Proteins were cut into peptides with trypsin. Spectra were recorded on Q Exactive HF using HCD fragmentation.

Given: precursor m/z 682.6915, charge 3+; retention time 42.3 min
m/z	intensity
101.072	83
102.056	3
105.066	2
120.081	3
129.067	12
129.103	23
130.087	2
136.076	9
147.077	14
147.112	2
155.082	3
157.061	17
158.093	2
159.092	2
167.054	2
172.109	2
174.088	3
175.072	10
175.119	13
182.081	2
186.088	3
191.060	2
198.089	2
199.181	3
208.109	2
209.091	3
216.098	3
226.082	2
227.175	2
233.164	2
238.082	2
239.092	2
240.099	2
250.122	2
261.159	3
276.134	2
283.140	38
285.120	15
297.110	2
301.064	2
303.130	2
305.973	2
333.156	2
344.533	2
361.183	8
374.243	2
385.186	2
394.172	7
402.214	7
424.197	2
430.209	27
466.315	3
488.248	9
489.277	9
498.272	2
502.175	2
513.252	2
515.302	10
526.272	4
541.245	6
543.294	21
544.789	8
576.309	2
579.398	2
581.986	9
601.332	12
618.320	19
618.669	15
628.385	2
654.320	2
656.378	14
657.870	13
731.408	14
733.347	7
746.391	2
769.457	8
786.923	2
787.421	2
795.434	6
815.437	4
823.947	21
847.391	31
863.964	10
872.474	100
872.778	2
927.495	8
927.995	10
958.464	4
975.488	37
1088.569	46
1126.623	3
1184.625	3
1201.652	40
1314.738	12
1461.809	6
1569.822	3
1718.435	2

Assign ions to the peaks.
175.119  y1 +R
361.183  y3 +GE
489.277  y4 +K
618.320  y5 +E
733.347  y6 +D
847.391  y7 +N
424.197  y7²⁺
975.488  y8 +K
488.248  y8²⁺
1088.569  y9 +I
544.789  y9²⁺
1201.652  y10 +I
601.332  y10²⁺
1314.738  y11 +I
657.870  y11²⁺
1461.809  y12 +F
731.408  y12²⁺
795.434  y13²⁺ +Q
823.947  y14²⁺ +G
872.474  y15²⁺ +P
581.986  y15³⁺
175.072  b2 +SS
303.130  b3 +Q
158.093  y1-NH3
958.464  y8-NH3
1184.625  y10-NH3
786.923  y13-NH3²⁺
815.437  y14-NH3²⁺
863.964  y15-NH3²⁺
927.495  y16-H2O²⁺
927.995  y16-NH3²⁺
157.061  b2-H2O
285.120  b3-H2O
147.077  a2
155.082  internal-PG
186.088  internal-GQ
198.089  internal-SQ-H2O
199.181  internal-II-CO
216.098  internal-SQ
227.175  internal-II
233.164  internal-FI-CO
261.159  internal-FI
276.134  internal-QF
283.140  internal-QPG
333.156  internal-GQF
374.243  internal-FII
430.209  internal-PGQF
543.294  internal-PGQFI
656.378  internal-PGQFII
101.072  immonium Q
102.056  immonium E
120.081  immonium F
787.421  y13-NH3²⁺ iso1

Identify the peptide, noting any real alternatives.
SSQPGQFIIIKNDEKGER
Reliability: very strong